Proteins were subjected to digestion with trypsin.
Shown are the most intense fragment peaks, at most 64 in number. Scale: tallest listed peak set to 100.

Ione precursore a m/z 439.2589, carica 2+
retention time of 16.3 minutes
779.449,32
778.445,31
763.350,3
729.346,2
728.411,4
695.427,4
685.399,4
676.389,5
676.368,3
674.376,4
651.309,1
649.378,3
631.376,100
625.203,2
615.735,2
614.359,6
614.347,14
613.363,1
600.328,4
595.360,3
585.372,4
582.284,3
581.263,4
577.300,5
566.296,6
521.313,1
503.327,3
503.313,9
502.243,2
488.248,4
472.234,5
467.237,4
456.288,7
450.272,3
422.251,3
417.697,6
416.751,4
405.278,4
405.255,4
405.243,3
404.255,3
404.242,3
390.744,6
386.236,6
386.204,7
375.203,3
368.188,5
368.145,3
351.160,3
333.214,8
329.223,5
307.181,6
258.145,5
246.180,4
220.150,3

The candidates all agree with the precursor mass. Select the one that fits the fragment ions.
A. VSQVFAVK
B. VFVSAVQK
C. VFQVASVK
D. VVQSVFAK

Select C (VFQVASVK). Number of matched b and y ions: 2 for A, 2 for B, 7 for C and 1 for D.

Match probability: 99%
Ion assignments: 246.180 (y2) | 333.214 (y3) | 404.255 (y4) | 503.313 (y5) | 631.376 (y6) | 778.445 (y7) | 375.203 (b3) | 386.236 (y4-18) | 613.363 (y6-18) | 614.347 (y6-17) | 307.181 (y6-18^2+) | 258.145 (int(VAS)) | 386.204 (int(QVAS)) | 779.449 (y7 iso1)